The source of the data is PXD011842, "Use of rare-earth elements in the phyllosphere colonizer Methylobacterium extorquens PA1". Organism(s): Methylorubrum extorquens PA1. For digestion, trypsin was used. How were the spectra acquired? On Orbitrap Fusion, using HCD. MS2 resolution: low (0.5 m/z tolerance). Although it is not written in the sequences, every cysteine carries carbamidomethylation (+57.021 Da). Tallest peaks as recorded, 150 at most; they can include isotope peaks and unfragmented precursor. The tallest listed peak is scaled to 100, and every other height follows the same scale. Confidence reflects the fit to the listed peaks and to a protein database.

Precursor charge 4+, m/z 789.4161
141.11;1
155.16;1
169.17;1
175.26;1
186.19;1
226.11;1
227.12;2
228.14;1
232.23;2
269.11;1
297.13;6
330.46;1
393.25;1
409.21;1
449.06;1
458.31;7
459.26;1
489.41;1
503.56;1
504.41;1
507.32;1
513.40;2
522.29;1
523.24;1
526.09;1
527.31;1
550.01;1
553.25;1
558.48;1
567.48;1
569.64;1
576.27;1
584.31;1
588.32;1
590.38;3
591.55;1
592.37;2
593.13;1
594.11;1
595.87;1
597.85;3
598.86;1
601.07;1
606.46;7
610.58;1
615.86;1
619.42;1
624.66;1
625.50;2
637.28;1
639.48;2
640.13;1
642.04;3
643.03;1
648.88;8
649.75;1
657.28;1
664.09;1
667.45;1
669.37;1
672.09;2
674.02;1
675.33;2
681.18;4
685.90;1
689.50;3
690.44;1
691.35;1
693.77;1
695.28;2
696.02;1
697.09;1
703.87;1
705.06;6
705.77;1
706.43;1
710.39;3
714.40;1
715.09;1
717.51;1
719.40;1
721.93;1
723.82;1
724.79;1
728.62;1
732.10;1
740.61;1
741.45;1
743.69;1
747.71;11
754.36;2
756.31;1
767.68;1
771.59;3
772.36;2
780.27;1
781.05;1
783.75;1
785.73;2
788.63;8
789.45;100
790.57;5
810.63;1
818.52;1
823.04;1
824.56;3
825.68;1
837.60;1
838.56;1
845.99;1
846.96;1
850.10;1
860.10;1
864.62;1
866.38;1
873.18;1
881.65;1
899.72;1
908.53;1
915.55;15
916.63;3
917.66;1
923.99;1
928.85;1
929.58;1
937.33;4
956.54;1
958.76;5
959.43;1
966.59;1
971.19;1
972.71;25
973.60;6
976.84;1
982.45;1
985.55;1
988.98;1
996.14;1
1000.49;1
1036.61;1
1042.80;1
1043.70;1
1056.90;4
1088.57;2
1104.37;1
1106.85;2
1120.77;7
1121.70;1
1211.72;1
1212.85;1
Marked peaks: 972.71 b(20)^2; 915.55 y(8); 747.71 b(23)^3; 648.88 b(20)^3; 458.31 y(8)^2; 1120.77 b(23)^2; 606.46 y(11)^2; 937.33 b(19)^2; 1056.90 b(22)^2; 681.18 b(21)^3; 710.39 y(21)^3; 916.63 y(8) isotope; 590.38 y(5); 824.56 b(16)^2; 642.04 y(12)^2; 689.50 y(6); 513.40 b(5); 818.52 y(7); 1211.72 y(11); 690.44 y(6) isotope; 1212.85 y(11) isotope; 175.26 y(1); 591.55 y(5) isotope; 489.41 y(4); 956.54 b(9); 756.31 b(7)
Plausible peptides:
#1 VGAERNEAEARPKPAAPGAAPAQPEVTVSQR (confidence 99%)
Mass error: +2.3 ppm | Backbone bonds with an ion: 15 of 30 | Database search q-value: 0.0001 | Protein match: Histidine kinase (KEC54_05010, A0AAX3WL86) | Position in protein: 284-314 | Protein's organism: Methylorubrum extorquens | Observed mass: 3153.635 Da | Residues whose order the peaks leave open: V1-R5, N6-E7, A8-E9, R11-A16, P17-A19, V28-Q30